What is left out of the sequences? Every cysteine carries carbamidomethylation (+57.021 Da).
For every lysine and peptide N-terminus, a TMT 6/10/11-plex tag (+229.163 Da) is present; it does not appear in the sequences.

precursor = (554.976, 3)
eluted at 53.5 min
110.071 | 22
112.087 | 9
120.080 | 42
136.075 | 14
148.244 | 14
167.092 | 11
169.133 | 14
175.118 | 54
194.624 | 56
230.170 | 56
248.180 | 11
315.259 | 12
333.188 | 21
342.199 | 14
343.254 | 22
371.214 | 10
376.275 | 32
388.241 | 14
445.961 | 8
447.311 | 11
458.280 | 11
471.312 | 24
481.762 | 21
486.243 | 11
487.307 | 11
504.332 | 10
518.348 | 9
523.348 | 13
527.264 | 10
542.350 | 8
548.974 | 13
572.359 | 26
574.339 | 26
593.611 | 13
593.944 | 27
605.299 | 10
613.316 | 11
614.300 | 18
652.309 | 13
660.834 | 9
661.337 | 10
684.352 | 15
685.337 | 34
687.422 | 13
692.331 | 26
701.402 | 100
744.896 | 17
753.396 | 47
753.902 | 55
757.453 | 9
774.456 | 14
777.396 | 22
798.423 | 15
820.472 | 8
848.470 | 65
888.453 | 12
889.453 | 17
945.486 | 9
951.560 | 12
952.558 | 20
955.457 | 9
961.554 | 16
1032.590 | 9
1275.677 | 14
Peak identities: y1 +R 175.118, y3 +GR 388.241, y3++ 194.624, y8++ 481.762, y11++ +QTE 660.834, b1 +L 343.254, b2 +Q 471.312, b3 +T 572.359, b4 +E 701.402, b5 +F 848.470, b6 +L 961.554, b7 +A 1032.590, b9 +QD 1275.677, b11++ +GR 744.896, y3-NH3 371.214, y4-NH3 486.243, y5-H2O 613.316, y5-NH3 614.300, y6-H2O 684.352, y6-NH3 685.337, y7-NH3 798.423, y8-NH3 945.486, a1 315.259, a5 820.472, prec-H2O+++ 548.974, immonium R-NH3 112.087, immonium F 120.080, intact tag 230.170, y11++ iso1 661.337
Best candidate: LQTEFLAQDGRR (99%)
Chemical formula: C69[13C]4H120N21[15N]O22
Bond coverage: 9 of 11
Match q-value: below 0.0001
Source protein: D-aspartate oxidase (DDO, A0ABI7VYI5)
Location: 320-331
Observed mass: 1661.906 Da

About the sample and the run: This one is from Felis catus. Sample details: material: kidney cortex. Peptides were generated by digestion with trypsin. Spectrometer: Orbitrap Fusion Lumos.